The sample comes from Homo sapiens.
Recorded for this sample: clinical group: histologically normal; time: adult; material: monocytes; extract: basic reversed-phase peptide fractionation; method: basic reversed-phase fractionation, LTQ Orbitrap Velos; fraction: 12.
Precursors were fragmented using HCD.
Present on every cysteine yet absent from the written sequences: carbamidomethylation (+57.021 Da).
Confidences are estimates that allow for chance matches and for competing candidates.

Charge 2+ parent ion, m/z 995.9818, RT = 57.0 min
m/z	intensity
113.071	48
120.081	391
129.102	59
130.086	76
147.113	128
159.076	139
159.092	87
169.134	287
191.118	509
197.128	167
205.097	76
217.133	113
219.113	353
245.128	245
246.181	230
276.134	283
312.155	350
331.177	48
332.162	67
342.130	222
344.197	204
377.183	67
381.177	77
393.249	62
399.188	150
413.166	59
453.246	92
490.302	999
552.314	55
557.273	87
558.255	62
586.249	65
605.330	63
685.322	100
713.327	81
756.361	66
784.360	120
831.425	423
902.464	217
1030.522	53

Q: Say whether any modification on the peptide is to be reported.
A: No, none to report.

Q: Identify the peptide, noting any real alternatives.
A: AFGTPVDSWQAPEDPFVK
Confidence in the match: 0.99

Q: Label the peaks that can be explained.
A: 147.113: y(1), 246.181: y(2), 393.249: y(3), 490.302: y(4), 605.330: y(5), 831.425: y(7), 902.464: y(8), 1030.522: y(9), 219.113: b(2), 276.134: b(3), 377.183: b(4), 129.102: y(1)-18, 130.086: y(1)-17, 191.118: a(2), 159.076: int. GT, 169.134: int. PV-28, 197.128: int. PV, 205.097: int. FG, 217.133: int. PF-28, 245.128: int. PF, 312.155: int. PVD, 342.130: int. PED, 344.197: int. PFV, 399.188: int. PVDS, 413.166: int. APED, 586.249: int. PEDPF, 685.322: int. PEDPFV, 713.327: int. PVDSWQ, 120.081: immonium F, 159.092: immonium W